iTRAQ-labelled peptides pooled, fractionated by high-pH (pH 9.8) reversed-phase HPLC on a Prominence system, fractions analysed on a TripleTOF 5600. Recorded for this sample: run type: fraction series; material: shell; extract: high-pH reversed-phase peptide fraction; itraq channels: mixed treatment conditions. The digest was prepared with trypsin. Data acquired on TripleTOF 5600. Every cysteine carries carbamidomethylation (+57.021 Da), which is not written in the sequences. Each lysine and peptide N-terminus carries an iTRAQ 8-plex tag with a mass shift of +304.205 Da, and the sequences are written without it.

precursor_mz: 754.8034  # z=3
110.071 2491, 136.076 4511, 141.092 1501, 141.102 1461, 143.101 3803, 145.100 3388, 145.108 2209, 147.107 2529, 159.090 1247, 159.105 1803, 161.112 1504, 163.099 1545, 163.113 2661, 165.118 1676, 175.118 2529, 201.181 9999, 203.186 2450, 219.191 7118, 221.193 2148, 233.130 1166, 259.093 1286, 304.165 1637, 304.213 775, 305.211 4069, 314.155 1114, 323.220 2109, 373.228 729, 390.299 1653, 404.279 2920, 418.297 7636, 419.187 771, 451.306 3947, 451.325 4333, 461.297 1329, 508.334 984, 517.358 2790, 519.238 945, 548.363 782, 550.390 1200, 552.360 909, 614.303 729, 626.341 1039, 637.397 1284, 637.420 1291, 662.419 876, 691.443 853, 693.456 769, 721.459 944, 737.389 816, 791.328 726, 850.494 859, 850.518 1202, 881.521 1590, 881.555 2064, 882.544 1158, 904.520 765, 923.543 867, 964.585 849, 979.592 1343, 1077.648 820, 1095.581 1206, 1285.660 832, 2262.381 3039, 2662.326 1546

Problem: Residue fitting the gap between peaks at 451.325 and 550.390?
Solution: Taking the difference yields 99.065, in agreement with valine (V), residue mass 99.068.

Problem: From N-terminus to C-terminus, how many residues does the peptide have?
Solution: 12 residues long.

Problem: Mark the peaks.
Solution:
- 451.325: y1
- 550.390: y2
- 637.420: y3
- 881.555: y5
- 418.297: b1
- 517.358: b2
- 721.459: b4
- 850.494: b5
- 691.443: b7^2
- 390.299: a1

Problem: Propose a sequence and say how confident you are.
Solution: IVGFEVKPFSVK (0.99)

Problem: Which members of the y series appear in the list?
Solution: y1, y2, y3 and y5.

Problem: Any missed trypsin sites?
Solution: No.

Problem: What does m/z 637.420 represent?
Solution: m/z 637.420 = y3; the last 3 residues (SVK), charge 1+.

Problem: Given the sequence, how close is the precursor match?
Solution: The calculated value is m/z 754.8045, and the resulting error is -1.4 ppm.